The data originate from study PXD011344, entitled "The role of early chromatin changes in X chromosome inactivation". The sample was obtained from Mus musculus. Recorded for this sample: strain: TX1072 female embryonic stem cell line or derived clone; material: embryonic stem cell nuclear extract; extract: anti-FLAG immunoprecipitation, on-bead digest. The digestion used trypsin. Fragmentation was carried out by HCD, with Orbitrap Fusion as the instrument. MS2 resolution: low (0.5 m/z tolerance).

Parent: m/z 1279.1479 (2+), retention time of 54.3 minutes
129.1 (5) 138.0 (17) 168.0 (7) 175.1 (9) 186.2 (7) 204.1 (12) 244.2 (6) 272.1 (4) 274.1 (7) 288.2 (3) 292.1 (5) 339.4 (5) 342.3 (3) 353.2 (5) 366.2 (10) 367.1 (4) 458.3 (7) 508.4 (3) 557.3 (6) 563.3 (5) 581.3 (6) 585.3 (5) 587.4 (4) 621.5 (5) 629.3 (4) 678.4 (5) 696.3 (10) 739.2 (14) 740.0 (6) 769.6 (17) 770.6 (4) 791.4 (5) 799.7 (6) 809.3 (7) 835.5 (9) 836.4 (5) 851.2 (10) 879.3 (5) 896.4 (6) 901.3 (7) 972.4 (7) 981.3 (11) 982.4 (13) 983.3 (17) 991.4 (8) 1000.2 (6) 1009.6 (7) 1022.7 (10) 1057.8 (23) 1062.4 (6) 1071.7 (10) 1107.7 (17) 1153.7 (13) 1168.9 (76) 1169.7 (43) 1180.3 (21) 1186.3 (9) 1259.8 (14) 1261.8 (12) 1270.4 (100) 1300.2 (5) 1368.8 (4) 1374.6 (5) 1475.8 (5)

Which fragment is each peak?
prec-H2O²⁺ = 1270.4, y19²⁺ = 1057.8, y11 = 1259.8, b6 = 696.3, y9 = 1071.7, y21²⁺ = 1186.3, y7 = 835.5, y1 = 175.1, b9-H2O = 991.4, y4 = 458.3, b7 = 809.3, b9 = 1009.6, b5 = 581.3, b8 = 896.4, b6-H2O = 678.4, b7-H2O = 791.4, y7 M+1 = 836.4, b5-H2O = 563.3, b8-NH3 = 879.3, y12 = 1374.6, y2 = 288.2

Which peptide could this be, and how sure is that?
EGKEHDLSISSDSTHVTLYGLLR
Reliability: 99%

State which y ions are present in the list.
y1, y2, y4, y7, y9, y11, y12, y19 and y21.